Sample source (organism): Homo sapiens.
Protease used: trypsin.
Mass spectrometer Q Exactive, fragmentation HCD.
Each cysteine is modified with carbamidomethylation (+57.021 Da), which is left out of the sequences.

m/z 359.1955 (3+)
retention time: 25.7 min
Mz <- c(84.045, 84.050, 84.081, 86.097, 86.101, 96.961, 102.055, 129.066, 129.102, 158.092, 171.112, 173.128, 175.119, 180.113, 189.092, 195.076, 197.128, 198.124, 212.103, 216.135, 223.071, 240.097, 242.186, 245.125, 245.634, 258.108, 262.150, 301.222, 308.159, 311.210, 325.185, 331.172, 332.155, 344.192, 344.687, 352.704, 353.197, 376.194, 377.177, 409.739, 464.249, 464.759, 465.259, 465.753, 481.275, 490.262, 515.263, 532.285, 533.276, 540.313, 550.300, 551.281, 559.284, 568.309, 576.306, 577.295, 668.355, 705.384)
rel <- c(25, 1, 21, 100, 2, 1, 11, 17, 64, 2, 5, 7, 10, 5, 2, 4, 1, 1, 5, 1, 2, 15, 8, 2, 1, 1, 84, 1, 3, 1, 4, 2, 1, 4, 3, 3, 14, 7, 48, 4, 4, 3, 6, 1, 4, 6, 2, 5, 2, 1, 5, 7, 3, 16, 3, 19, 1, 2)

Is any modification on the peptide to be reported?
Yes, it is modified: deamidation on N7.

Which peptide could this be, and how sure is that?
EQIKSLN(+0.98)SR (prob. 99%)

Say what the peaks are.
84.045: imm. E-H2O, 84.081: imm. K-NH3, 86.097: imm. L/I, 102.055: a1, 158.092: y1-NH3, 175.119: y1, 189.092: y3^2+, 198.124: int. KS-H2O, 216.135: int. KS, 240.097: b2-H2O, 242.186: int. IK, 245.125: y2-NH3, 245.634: y4^2+, 258.108: b2, 262.150: y2, 344.192: y6-H2O^2+, 344.687: y6-NH3^2+, 353.197: y6^2+, 377.177: y3, 409.739: y7^2+, 464.759: y8-H2O^2+, 465.259: y8-NH3^2+, 481.275: b4-H2O, 490.262: y4, 559.284: y5-H2O, 568.309: b5-H2O, 577.295: y5, 705.384: y6